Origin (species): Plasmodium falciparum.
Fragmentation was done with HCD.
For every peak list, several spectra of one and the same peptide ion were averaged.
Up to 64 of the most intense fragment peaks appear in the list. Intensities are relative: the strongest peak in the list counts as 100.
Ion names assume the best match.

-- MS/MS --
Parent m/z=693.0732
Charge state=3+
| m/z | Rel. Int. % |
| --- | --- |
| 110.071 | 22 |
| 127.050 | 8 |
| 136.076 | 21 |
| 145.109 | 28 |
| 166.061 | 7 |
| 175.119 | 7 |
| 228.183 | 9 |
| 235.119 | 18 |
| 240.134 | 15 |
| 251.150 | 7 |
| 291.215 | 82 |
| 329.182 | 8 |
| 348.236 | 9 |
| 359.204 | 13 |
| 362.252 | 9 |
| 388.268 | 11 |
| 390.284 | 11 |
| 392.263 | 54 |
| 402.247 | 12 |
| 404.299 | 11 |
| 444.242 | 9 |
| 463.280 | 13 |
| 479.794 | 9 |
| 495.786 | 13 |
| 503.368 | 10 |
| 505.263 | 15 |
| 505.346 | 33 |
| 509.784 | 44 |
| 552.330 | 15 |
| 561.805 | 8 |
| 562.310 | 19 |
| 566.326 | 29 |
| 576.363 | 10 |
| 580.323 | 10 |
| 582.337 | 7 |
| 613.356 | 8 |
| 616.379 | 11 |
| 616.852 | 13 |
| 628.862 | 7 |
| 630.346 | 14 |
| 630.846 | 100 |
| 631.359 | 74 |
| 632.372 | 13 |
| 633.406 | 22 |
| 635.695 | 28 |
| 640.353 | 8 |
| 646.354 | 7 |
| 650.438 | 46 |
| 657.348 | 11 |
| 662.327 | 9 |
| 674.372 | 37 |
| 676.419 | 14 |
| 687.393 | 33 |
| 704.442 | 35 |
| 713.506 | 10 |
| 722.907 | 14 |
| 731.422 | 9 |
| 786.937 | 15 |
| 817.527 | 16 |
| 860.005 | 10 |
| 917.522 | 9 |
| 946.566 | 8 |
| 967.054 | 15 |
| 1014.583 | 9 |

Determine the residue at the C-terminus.
Residue: lysine (K).

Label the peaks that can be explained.
145.109 is tag ion, 291.215 is y1, 359.204 is b2, 392.263 is y2, 505.346 is y3, 509.784 is b6^2, 566.326 is b7^2, 616.379 is y4-NH3, 630.846 is b8^2, 631.359 is b8^2+i, 633.406 is y4, 687.393 is b9^2, 704.442 is y5, 722.907 is b10^2, 786.937 is b11^2, 817.527 is y6, 860.005 is y12^2, 917.522 is y13^2, 946.566 is y7

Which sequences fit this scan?
1. (itraq4)-VDC(cam)LNK(itraq4)LEIAQITK(itraq4) - confident

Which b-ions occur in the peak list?
b2, b6, b7, b8, b9, b10 and b11.

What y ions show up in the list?
y1, y2, y3, y4, y5, y6, y7, y12 and y13.